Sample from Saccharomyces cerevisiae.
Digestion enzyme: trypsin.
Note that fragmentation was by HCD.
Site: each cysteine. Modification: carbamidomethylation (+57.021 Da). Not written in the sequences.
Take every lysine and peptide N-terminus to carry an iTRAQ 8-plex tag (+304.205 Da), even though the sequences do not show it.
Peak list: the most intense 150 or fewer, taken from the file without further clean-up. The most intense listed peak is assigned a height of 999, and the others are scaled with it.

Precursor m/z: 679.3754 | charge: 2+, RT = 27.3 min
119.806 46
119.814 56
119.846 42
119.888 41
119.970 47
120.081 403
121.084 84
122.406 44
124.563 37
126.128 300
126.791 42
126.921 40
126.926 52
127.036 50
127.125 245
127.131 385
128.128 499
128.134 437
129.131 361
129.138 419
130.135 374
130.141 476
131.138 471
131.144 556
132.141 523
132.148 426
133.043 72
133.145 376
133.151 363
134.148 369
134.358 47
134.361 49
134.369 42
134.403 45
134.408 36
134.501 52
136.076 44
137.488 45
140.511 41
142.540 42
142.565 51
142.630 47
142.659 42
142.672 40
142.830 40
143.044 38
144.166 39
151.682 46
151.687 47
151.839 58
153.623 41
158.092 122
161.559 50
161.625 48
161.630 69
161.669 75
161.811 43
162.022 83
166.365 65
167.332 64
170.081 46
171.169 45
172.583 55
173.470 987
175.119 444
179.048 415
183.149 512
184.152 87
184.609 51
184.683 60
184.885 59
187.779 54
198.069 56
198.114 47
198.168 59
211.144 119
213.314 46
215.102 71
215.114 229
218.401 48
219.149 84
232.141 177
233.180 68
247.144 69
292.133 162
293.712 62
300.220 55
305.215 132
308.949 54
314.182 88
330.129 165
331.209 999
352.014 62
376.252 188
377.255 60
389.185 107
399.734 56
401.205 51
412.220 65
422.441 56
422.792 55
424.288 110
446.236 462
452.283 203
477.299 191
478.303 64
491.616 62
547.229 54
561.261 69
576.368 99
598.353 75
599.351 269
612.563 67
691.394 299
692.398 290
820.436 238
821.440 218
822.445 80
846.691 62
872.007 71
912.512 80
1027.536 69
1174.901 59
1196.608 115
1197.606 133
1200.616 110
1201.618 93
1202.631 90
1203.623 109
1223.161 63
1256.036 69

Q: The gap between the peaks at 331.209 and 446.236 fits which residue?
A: Observed difference: 115.027. Matching residue: aspartate (D). Residue mass: 115.027.

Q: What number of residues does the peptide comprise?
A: 9 residues.

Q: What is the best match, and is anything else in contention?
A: FFVVDDVGR
Certainty: 0.99

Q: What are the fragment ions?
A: 331.209 = y3, 446.236 = y4, 175.119 = y1, 599.351 = b2, 215.114 = y2-NH3, 452.283 = b1, 232.141 = y2, 330.129 = internal VDD, 305.215 = tag ion, 158.092 = y1-NH3, 424.288 = a1, 314.182 = y3-NH3, 912.512 = b5, 561.261 = y5, 1027.536 = b6

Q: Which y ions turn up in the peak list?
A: y1, y2, y3, y4 and y5.

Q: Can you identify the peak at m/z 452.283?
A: Identity of m/z 452.283: b1 - the first residue (F), charge 1+.